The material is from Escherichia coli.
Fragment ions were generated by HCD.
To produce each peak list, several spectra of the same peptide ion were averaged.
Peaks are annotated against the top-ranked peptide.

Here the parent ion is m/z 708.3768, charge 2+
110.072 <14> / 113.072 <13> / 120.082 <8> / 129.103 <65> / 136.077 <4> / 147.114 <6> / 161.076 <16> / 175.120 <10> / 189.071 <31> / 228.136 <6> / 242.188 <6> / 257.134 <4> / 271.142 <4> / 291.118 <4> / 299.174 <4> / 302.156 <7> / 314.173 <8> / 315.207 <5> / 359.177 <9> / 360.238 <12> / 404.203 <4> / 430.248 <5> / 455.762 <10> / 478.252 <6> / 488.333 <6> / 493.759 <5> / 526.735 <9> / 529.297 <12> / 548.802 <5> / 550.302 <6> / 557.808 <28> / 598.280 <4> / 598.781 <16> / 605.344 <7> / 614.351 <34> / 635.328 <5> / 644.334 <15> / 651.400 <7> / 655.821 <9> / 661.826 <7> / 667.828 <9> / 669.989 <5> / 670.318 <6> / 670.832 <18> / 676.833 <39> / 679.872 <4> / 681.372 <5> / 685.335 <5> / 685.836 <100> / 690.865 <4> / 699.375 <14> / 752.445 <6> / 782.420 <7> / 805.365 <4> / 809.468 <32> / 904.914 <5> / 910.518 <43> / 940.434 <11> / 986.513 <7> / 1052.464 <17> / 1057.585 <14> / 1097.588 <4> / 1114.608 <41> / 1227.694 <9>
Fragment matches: 147.11 = y1 +K | 360.24 = y3 +GR | 488.33 = y4 +K | 651.40 = y5 +Y | 752.45 = y6 +T | 809.47 = y7 +G | 910.52 = y8 +T | 455.76 = y8++ | 1057.59 = y9 +F | 529.30 = y9++ | 1114.61 = y10 +G | 557.81 = y10++ | 1227.69 = y11 +L | 614.35 = y11++ | 679.87 = y12++ +M | 189.07 = b2 +GM | 302.16 = b3 +L | 359.18 = b4 +G | 635.33 = b12++ | 129.10 = y1-H2O | 1097.59 = y10-NH3 | 548.80 = y10-H2O++ | 605.34 = y11-H2O++ | 161.08 = a2 | 699.38 = precursor-H2O++ | 120.08 = immonium F | 136.08 = immonium Y
Sequence: GMLGFTGTYKGRK
Match probability: 0.99
Modifications: none | Protein's organism: Escherichia coli | Residues whose order the peaks leave open: G11-R12